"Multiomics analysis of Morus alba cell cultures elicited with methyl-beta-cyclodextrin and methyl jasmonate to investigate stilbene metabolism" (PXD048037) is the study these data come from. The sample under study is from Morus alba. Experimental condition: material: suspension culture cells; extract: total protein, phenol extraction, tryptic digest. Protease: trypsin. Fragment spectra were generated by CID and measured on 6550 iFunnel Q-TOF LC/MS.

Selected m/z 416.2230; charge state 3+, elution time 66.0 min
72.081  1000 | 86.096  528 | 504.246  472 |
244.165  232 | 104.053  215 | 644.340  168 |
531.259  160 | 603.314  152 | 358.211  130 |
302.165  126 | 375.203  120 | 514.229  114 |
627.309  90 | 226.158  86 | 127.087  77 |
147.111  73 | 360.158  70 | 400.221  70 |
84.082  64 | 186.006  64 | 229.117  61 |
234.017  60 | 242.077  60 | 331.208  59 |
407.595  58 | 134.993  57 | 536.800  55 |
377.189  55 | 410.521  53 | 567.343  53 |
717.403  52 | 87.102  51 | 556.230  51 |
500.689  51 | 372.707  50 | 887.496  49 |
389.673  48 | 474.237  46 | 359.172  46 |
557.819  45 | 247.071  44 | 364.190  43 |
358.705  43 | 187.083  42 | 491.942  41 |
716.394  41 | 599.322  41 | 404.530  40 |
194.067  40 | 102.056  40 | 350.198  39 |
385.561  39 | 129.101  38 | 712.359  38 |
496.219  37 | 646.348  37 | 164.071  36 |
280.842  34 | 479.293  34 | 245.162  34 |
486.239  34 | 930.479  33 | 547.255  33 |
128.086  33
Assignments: Imm-V at 72.081, Imm-L/I at 86.096, Imm-M at 104.053, y1-H2O at 129.101, y1 at 147.111, int DL at 229.117, y2 at 244.165, b2 at 247.071, y5++ at 302.165, y6-NH3++ at 350.198, y6++ at 358.705, b3 at 360.158, y3 at 375.203, y4-H2O at 486.239, y4 at 504.246, b4-NH3 at 514.229, b4 at 531.259, y5 at 603.314, b5-NH3 at 627.309, b5 at 644.340, y6 at 716.394, y7 at 887.496
Candidate: MDLK[Carbamyl]IVEMPK
Estimated probability: 45%
Close rivals: MDLK[Carbamyl]LVEMPK [45%]
These differ only by I and L, which have the same mass.